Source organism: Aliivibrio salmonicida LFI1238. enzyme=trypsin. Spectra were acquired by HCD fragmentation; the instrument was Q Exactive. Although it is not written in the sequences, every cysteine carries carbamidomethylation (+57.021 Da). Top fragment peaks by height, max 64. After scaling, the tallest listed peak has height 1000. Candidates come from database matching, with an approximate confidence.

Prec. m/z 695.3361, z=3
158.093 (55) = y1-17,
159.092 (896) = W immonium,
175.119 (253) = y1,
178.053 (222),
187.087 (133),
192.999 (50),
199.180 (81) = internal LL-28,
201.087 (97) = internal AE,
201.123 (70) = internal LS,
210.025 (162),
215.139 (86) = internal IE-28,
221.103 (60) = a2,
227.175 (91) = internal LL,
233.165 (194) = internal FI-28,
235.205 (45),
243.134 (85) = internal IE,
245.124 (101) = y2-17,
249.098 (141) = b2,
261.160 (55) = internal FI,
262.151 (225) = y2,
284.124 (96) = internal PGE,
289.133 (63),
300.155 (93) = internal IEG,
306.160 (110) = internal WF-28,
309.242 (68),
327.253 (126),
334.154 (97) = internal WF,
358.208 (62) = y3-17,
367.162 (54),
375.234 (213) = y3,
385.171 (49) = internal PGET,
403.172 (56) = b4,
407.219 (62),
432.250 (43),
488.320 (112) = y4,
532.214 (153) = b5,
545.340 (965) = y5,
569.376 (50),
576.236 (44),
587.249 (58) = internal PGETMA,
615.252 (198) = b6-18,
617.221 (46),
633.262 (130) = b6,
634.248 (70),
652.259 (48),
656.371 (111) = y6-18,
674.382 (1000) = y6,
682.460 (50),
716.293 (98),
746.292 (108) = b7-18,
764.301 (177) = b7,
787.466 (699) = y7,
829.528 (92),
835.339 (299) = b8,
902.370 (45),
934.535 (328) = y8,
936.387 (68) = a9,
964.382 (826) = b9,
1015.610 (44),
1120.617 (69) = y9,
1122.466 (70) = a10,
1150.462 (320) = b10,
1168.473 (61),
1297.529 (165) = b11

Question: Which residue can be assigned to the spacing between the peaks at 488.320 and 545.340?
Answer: The two peaks differ by 57.020; this matches glycine (G), residue mass 57.021.

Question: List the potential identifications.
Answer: [Gln->pyro-Glu]-QHPGETMAEWFIEGLLSR
Est. probability: 99%

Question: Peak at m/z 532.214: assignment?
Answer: That's b5 at m/z 532.214, in other words the first 5 residues (QHPGE), charge 1+.

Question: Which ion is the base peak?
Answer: The peak at m/z 674.382 is assigned to y6, which represents the last 6 residues (EGLLSR), charge 1+.

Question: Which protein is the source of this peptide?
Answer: Zinc carboxypeptidase (VSAL_II0079, B6EQ65), residues 165 to 182.

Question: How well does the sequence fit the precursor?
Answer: The m/z should be 695.3350 in theory, so the error is +1.5 ppm.